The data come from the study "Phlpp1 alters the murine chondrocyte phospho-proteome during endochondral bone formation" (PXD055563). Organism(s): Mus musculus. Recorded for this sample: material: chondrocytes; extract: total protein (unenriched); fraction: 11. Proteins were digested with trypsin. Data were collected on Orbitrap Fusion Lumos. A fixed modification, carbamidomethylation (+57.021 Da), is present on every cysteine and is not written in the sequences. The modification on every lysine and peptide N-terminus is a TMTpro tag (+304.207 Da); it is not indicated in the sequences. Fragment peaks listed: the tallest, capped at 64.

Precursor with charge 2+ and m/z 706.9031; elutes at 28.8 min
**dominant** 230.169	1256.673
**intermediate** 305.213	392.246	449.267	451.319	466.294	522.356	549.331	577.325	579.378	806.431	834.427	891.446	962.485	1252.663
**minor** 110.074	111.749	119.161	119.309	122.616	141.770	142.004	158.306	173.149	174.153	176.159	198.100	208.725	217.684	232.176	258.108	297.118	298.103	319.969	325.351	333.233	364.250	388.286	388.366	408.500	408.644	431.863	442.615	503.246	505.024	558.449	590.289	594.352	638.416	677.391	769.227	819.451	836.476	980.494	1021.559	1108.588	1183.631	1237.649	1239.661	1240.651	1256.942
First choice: SGQQEGAK
ID confidence: 99%
Mass error: +0.0 ppm | Cleavages seen: 6 of 7 | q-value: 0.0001 | Source protein: Aldehyde dehydrogenase, mitochondrial (Aldh2, P47738) | Location: 378-385 | Stretches of unproven order: Q4-E5
Ions assigned: {"258.11": "internal EGA", "305.21": "cleaved tag", "364.25": "a(1)", "392.25": "b(1)", "449.27": "b(2)", "451.32": "y(1)", "522.36": "y(2)", "549.33": "a(3)", "577.33": "b(3)", "579.38": "y(3)", "806.43": "a(5)", "819.45": "y(5)-NH3", "834.43": "b(5)", "836.48": "y(5)", "891.45": "b(6)", "962.49": "b(7)", "1021.56": "y(7)"}